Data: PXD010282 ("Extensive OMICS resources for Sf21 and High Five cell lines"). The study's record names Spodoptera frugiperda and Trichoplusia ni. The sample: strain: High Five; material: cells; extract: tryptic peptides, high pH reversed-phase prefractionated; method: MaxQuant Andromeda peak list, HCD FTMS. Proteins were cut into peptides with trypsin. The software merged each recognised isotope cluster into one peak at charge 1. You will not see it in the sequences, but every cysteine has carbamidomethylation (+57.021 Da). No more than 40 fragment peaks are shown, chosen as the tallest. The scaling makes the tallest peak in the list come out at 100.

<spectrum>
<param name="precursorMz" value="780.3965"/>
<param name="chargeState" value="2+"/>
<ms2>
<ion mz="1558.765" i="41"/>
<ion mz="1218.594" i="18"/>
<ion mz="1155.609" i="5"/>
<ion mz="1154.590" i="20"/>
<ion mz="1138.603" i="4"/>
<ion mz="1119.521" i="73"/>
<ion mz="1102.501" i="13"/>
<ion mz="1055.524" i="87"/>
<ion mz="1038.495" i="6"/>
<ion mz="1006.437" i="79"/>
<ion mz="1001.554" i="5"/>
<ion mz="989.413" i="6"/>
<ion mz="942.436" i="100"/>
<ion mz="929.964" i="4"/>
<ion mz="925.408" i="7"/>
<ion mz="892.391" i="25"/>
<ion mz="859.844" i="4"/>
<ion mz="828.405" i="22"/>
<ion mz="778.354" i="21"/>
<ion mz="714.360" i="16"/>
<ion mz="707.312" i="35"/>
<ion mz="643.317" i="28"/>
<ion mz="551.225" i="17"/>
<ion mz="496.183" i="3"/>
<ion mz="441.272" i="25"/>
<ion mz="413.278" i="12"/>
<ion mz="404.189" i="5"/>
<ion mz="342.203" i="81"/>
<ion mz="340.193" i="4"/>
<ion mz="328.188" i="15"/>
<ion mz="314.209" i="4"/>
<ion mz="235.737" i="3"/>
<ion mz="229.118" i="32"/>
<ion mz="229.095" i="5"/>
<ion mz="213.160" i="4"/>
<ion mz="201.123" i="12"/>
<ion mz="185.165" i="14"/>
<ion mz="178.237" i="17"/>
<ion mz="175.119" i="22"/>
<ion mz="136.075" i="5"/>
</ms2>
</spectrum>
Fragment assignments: 175.119 = y1; 185.165 = internal IV-CO; 201.123 = a2; 213.160 = internal IV; 229.095 = internal NN; 229.118 = b2; 314.209 = a3; 328.188 = internal DIV; 342.203 = b3; 404.189 = y3; 413.278 = a4; 441.272 = b4; 551.225 = y4; 643.317 = y6-CH4SO; 707.312 = y6; 778.354 = y7; 892.391 = y8; 942.436 = y9-CH4SO; 989.413 = y9-NH3; 1006.437 = y9; 1055.524 = y10-CH4SO; 1102.501 = y10-NH3; 1119.521 = y10; 1138.603 = b11-H2O; 1154.590 = y11-CH4SO; 1218.594 = y11
Candidate sequences:
1. LDIVINNAGVM(+15.99)NDR, 0.99
Monoisotopic mass: 1558.7773 Da | Precursor mass error: +0.7 ppm | Intensity explained: 84% | Cleavages seen: 10 of 13 | Order not shown by the fragments: L1-D2, G9-V10, N12-D13